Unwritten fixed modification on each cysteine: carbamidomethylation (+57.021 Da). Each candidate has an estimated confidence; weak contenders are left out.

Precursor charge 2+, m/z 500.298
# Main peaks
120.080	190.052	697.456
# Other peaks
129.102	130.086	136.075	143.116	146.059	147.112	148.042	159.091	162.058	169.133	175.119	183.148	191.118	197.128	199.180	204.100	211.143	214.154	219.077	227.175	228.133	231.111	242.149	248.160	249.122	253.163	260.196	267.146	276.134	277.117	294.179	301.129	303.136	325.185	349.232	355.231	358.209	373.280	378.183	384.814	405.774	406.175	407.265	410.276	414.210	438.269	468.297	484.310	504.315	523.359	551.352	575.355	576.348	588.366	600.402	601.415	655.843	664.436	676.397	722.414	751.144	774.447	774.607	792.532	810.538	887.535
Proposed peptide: (ac)-M(ox)LPVQILK [firm, 99%]
Mods: acetylation on the N-terminus and oxidation on M1; Monoisotopic mass: 998.5834 Da; Matched intensity: 68%; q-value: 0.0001; Taxon: Caenorhabditis elegans; Stretches of unproven order: V4-Q5
Matched peaks:
mz,ion
129.10,y1-H2O
130.09,y1-NH3
147.11,y1
162.06,a1
169.13,internal PV-CO
183.15,internal LP-CO
190.05,b1
197.13,internal PV
199.18,internal IL-CO
211.14,internal LP
214.15,internal QI-CO
227.18,internal IL
228.13,internal VQ
242.15,internal QI
260.20,y2
303.14,b2
325.19,internal PVQ
349.23,y6(2+)
355.23,internal QIL
373.28,y3
405.77,y7(2+)
438.27,internal LPVQ
468.30,prec-CH4SO(2+)
484.31,y4-NH3
551.35,internal PVQIL
600.40,y5
676.40,b6-CH4SO
697.46,y6
810.54,y7

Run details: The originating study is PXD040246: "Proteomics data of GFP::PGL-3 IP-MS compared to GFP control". The sample material stems from Caenorhabditis elegans. Experimental condition: material: embryos; treatment: heat stress (26 °C); extract: GFP-Trap immunoprecipitation. enzyme=trypsin. The instrument in this experiment was Orbitrap Exploris 480; ions were fragmented by HCD.